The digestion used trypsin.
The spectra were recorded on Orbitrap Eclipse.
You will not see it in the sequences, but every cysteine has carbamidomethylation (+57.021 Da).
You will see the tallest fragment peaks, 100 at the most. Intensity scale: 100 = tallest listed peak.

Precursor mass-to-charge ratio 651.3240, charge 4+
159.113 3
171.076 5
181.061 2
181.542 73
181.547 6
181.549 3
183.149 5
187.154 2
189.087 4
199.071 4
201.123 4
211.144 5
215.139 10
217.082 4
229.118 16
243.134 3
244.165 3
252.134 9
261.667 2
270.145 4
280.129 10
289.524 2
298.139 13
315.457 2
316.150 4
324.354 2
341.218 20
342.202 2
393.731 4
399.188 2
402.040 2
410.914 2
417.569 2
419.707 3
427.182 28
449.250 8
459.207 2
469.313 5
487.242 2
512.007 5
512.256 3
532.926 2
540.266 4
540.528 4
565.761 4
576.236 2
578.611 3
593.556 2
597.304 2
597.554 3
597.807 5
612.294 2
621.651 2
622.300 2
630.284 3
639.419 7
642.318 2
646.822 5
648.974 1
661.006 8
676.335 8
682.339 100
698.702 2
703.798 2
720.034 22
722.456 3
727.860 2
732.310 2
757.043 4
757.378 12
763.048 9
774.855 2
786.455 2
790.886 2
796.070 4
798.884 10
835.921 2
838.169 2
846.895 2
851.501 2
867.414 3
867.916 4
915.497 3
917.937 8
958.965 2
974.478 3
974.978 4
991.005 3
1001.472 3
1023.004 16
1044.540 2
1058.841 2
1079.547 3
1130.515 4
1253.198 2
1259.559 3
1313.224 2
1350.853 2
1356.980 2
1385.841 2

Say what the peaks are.
244.165	y2
341.218	y3
469.313	y4
639.419	y6
786.455	y7
393.731	y7++
915.497	y8
1044.540	y9
798.884	y13++
532.926	y13+++
867.414	y14++
578.611	y14+++
917.937	y15++
612.294	y15+++
974.478	y16++
1023.004	y17++
682.339	y17+++
1079.547	y18++
720.034	y18+++
763.048	y19+++
796.070	y20+++
597.304	y20++++
217.082	b2
316.150	b3
722.456	y7-CH4SO
851.501	y8-CH4SO
449.250	y8-H2O++
991.005	y17-CH4SO++
199.071	b2-H2O
298.139	b3-H2O
427.182	b4-H2O
540.266	b5-H2O
189.087	a2
646.822	parent-H2O++++
183.149	internal-LP-CO
201.123	internal-VE-CO
211.144	internal-LP
215.139	internal-LT
229.118	internal-VE
243.134	internal-EL
342.202	internal-VEL
597.554	y20++++ isotope
597.807	y20++++ 2nd isotope
867.916	y14++ isotope
974.978	y16++ isotope

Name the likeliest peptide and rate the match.
1. ESVELPLTHPEYYEEM(+15.99)GIKPPK [99%]